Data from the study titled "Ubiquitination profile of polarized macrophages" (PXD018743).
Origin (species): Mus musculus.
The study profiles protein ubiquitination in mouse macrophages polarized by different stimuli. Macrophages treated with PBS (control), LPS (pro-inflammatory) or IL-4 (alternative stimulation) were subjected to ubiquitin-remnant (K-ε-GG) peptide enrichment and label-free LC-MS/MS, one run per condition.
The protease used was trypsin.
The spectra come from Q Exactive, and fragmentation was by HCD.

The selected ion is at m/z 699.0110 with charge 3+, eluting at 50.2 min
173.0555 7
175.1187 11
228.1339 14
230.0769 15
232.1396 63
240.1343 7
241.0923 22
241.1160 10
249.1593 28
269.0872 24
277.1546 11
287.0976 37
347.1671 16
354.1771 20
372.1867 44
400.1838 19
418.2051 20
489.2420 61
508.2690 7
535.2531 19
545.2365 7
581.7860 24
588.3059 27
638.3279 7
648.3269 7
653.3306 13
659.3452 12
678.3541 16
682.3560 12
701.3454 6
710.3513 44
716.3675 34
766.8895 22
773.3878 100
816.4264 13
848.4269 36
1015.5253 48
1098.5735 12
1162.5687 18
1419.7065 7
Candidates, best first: {"GDGGIYIGSIM[+15.9949]K[+114.0429]GGAVAADGR": "99%"}
Mods: oxidation on M11 and a diglycine remnant of ubiquitin on K12
Matched intensity: 87%
Bond coverage: 18 of 20
Observed mass: 2094.011 Da
Labelled peaks: b2 173.0555, y1 175.1187, int. GGI 228.1339, b3 230.0769, y2 232.1396, int. IY-CO 249.1593, b4-H2O 269.0872, int. IY 277.1546, b4 287.0976, y3 347.1671, a5 372.1867, b5 400.1838, y4 418.2051, y5 489.2420, y10++ 508.2690, b6-H2O 545.2365, y11++ 581.7860, y6 588.3059, y12++ 638.3279, y7 659.3452, y14-CH4SO++ 678.3541, y14-H2O++ 701.3454, y14++ 710.3513, y8 716.3675, y15++ 766.8895, y9 773.3878, y16-CH4SO++ 816.4264, y16++ 848.4269, y10 1015.5253, y11 1162.5687, y14 1419.7065